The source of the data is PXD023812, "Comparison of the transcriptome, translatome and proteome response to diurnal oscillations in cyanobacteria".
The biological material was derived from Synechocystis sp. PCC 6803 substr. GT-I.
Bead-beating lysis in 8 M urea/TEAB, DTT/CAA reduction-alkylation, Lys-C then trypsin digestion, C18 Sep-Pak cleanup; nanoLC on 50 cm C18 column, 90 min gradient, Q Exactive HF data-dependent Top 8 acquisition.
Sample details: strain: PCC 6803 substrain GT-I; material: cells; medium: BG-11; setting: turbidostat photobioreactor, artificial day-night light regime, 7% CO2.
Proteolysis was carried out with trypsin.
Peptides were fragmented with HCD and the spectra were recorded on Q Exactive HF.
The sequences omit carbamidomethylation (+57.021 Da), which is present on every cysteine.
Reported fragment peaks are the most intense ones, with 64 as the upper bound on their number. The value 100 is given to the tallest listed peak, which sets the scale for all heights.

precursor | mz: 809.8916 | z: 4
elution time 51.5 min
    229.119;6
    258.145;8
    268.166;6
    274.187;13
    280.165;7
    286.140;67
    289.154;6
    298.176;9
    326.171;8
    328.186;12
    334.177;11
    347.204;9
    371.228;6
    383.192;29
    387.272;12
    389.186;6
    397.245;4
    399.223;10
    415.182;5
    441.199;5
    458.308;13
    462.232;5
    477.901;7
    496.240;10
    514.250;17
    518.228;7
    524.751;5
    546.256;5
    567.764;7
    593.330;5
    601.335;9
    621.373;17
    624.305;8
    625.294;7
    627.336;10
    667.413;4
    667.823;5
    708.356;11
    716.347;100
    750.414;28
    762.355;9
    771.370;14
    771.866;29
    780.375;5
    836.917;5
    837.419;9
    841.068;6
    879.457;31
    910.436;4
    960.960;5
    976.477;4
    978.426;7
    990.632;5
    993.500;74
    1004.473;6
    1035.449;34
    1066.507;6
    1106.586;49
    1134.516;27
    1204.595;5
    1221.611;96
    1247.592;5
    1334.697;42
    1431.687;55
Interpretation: GIYPAVDPLDSTSTM[+15.9949]LQPSIVGSEHYDTAR, almost certain, 99%
Calculated mass: 3235.5343 Da
Protein's organism: Synechocystis sp.
Residues whose order the peaks leave open: G1-Y3, P4-V6, P8-T12, S23-E24, T28-R30
Fragment assignments:
268.17	PAV internal
280.17	PSI-H2O internal
286.14	AVD internal
298.18	PSI internal
326.17	DPL internal
334.18	b(3)
347.20	y(3)
383.19	PAVD internal
389.19	M[+15.9949]LQ internal
397.25	PSIV internal
441.20	DPLD internal
462.23	y(4)
477.90	y(13)+++
514.25	PLDST internal
518.23	y(9)++
567.76	y(10)++
593.33	PAVDPL internal
601.34	b(6)
624.31	y(11)++
625.29	y(5)
667.82	y(12)++
716.35	y(13)++
762.36	y(6)
771.37	y(14)-H2O++
771.87	y(14)-NH3++
780.38	y(14)++
836.92	y(15)++
837.42	y(15)++ isotope
841.07	y(23)+++
910.44	y(16)++
960.96	y(17)++
978.43	y(8)
1004.47	y(18)++
1035.45	y(9)
1134.52	y(10)
1247.59	y(11)
1431.69	y(13)